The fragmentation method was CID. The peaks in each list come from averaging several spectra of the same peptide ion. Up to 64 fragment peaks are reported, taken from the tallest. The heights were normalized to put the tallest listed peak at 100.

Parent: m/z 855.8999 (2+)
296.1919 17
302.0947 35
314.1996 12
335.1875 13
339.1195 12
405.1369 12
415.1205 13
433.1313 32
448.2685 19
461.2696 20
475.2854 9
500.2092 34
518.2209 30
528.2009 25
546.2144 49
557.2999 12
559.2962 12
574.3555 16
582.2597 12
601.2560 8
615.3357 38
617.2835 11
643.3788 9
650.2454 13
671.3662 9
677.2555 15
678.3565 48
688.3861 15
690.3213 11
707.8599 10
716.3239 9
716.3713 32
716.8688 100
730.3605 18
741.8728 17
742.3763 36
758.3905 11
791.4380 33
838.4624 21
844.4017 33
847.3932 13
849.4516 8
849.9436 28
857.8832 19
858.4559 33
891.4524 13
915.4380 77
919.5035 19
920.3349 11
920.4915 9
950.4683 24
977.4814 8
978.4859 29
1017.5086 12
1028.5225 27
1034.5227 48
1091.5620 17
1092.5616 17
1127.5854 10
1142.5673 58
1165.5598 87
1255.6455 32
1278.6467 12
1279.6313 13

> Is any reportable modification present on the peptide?
The answer is no.

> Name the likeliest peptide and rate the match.
1) EGDMIMDQLTELTSK: 0.99

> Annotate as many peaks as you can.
[(302.09, "b3"), (335.19, "y3"), (405.14, "a4"), (415.12, "b4-H2O"), (433.13, "b4"), (448.27, "y4"), (518.22, "a5"), (528.20, "b5-H2O"), (546.21, "b5"), (559.30, "y5-H2O"), (677.26, "b6"), (678.36, "y6"), (791.44, "y7"), (919.50, "y8"), (920.33, "b8"), (920.49, "y8 M+1"), (1034.52, "y9"), (1165.56, "y10"), (1278.65, "y11"), (1279.63, "y11 M+1")]